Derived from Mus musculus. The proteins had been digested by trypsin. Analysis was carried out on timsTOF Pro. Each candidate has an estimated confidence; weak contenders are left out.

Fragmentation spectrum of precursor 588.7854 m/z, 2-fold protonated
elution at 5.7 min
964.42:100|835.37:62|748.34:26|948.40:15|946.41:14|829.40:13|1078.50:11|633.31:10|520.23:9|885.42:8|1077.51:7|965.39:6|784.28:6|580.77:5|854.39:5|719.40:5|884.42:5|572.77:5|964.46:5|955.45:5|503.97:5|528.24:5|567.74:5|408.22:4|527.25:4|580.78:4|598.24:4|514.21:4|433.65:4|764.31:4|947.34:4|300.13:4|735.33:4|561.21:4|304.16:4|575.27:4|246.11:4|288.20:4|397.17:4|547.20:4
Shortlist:
1. VLESDLSEER (prob. 99%)
Modified residues: none; Calculated monoisotopic mass: 1175.5670 Da; Bonds covered: 7 of 9; Protein match: Coiled-coil domain containing 30 (Ccdc30, A0A571BEJ8); Protein positions: 25-34; Taxon: Mus musculus; Neutral mass: 1175.556 Da; Stretches of unproven order: S7-E8, E9-R10
Assigned peaks:
964.42:100 [y8]|835.37:62 [y7]|748.34:26 [y6]|948.40:15 [?]|946.41:14 [y8-H2O]|829.40:13 [?]|1078.50:11 [?]|633.31:10 [y5]|520.23:9 [y4]|885.42:8 [?]|1077.51:7 [y9]|965.39:6 [?]|784.28:6 [?]|580.77:5 [?]|854.39:5 [?]|719.40:5 [?]|884.42:5 [?]|572.77:5 [?]|964.46:5 [?]|955.45:5 [?]|503.97:5 [?]|528.24:5 [?]|567.74:5 [?]|408.22:4 [?]|527.25:4 [?]|580.78:4 [?]|598.24:4 [?]|514.21:4 [?]|433.65:4 [?]|764.31:4 [?]|947.34:4 [?]|300.13:4 [?]|735.33:4 [?]|561.21:4 [?]|304.16:4 [y2]|575.27:4 [?]|246.11:4 [?]|288.20:4 [?]|397.17:4 [?]|547.20:4 [?]